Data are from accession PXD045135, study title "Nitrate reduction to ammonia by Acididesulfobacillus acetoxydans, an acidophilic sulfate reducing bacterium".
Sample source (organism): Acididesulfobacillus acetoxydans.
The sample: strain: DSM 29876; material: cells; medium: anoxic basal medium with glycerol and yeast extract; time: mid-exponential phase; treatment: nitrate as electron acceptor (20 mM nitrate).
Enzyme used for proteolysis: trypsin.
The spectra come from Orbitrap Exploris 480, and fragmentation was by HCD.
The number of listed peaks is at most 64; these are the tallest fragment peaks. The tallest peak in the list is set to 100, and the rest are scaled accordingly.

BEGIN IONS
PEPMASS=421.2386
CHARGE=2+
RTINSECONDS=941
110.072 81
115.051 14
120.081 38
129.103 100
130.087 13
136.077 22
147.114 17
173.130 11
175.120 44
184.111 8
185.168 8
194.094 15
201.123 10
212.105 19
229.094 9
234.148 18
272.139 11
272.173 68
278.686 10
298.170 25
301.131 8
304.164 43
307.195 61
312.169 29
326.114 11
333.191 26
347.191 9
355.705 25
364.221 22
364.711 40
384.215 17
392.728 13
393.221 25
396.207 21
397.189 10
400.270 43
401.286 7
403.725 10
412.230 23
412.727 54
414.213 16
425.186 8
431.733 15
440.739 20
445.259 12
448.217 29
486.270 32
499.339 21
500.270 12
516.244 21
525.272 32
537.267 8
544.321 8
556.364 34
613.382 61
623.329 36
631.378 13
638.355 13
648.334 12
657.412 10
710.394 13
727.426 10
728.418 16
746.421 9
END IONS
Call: GGNGGVKPR (0.99)
Mods: none
Error: +7.2 ppm
Bonds covered: 8 of 8
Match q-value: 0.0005
Organism: Acididesulfobacillus acetoxydans
Labelled peaks: 175.120 [y1+]; 272.173 [y2+]; 400.270 [y3+]; 499.339 [y4+]; 556.364 [y5+]; 278.686 [y5++]; 613.382 [y6+]; 307.195 [y6++]; 727.426 [y7+]; 364.221 [y7++]; 392.728 [y8++]; 115.051 [b2+]; 229.094 [b3+]; 710.394 [y7-NH3+]; 355.705 [y7-NH3++]; 384.215 [y8-NH3++]; 326.114 [b5-NH3+]; 425.186 [b6-NH3+]; 412.230 [p-H2O++]; 412.727 [p-NH3++]